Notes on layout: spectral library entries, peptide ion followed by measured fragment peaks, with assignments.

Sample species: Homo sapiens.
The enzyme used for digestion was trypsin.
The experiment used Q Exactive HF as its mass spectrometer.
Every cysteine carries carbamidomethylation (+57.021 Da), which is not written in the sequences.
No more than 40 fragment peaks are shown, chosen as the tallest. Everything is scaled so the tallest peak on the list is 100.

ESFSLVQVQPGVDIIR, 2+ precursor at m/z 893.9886
110.071 33
120.081 62 F immonium
129.102 58
130.087 15
136.076 64
147.113 26
159.092 23
173.129 49 SL-CO internal
175.119 50 y1
200.140 25 VQ-CO internal
201.124 36 SL internal
216.098 20
228.135 30 VQ internal
257.125 21
401.289 16 y3
415.159 19
433.171 18 b4-H2O
528.243 19
546.257 17 b5-H2O
688.378 15
759.419 35
769.460 100 y7
872.494 33
880.492 28 y8-NH3
897.520 50 y8
992.471 17
996.590 56 y9
1004.527 13
1072.615 21
1094.578 14
1107.625 25 y10-NH3
1114.560 16
1124.646 89 y10
1162.592 23
1200.670 14
1201.671 16
1213.625 14
1223.716 61 y11
1332.694 20
1336.803 14 y12
Reliability: 0.99

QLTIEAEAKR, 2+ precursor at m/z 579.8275
110.071 33
129.066 13
129.102 100
130.087 16
136.076 91
141.066 18
147.113 28
158.093 49 y1-NH3
175.119 72 y1
181.098 26
185.093 15
185.165 15
186.088 19
187.144 20
196.145 32
197.129 37
214.155 47 a2
224.140 22 b2-H2O
226.155 15
242.150 24 b2
292.130 20
325.187 15 b3-H2O
326.170 16 b3-NH3
341.219 17
562.328 13
570.825 28 prec-H2O^2+
571.327 33 prec-H2O^2+ iso1
574.330 43 y5
630.354 15
673.401 17
685.368 15 y6-H2O
685.872 17
686.370 19
703.375 68 y6
776.417 12
788.429 18
816.455 35 y7
916.521 14
917.509 96 y8
1146.620 12
Reliability: 0.99